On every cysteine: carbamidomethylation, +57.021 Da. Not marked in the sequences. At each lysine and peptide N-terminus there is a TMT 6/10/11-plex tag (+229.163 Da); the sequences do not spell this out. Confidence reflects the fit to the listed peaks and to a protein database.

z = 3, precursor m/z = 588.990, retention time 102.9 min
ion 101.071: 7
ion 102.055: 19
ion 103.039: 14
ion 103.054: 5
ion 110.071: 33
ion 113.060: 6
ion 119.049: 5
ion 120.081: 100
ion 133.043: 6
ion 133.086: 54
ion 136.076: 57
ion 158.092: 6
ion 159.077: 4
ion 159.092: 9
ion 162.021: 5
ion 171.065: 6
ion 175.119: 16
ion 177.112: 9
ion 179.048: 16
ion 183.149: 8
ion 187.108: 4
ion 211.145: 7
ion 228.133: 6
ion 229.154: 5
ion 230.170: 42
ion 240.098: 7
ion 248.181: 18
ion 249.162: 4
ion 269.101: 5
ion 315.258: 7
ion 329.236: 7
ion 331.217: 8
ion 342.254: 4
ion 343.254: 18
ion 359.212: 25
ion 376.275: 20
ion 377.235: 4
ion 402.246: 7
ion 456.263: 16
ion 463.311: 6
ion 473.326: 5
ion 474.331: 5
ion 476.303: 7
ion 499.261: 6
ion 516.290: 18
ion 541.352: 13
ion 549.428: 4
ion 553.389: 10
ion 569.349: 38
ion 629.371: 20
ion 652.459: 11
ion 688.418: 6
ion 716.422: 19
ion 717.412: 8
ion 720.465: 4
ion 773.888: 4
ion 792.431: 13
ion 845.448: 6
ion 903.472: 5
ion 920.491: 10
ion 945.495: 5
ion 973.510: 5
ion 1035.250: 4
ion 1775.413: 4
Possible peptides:
#1 EPLFEQYINNLR (prob. 0.99)
Chemical formula: C78[13C]4H126N19[15N]O23; Calculated monoisotopic mass: 1763.9409 Da; Explained intensity: 58%; Bonds covered: 10 of 11; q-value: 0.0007; Specificity: one end was not made by the enzyme
Fragment assignments: 101.07 is Imm-Q, 102.06 is Imm-E, 120.08 is Imm-F, 136.08 is Imm-Y, 158.09 is y1-NH3, 175.12 is y1, 183.15 is int PL-CO, 211.15 is int PL, 228.13 is int IN, 230.17 is whole tag, 331.22 is a1, 359.21 is b1, 402.25 is y3, 456.26 is b2, 499.26 is y4-NH3, 516.29 is y4, 541.35 is a3, 569.35 is b3, 629.37 is y5, 688.42 is a4, 716.42 is b4, 792.43 is y6, 845.45 is b5, 903.47 is y7-NH3, 920.49 is y7, 973.51 is b6

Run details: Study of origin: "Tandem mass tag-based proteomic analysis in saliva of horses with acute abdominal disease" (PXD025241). Sample from Equus caballus. Conditions of this sample: material: saliva; mixed conditions: acute abdominal disease and healthy horses with pooled internal standard. The proteins were cleaved with trypsin. These spectra were measured on Q Exactive Plus.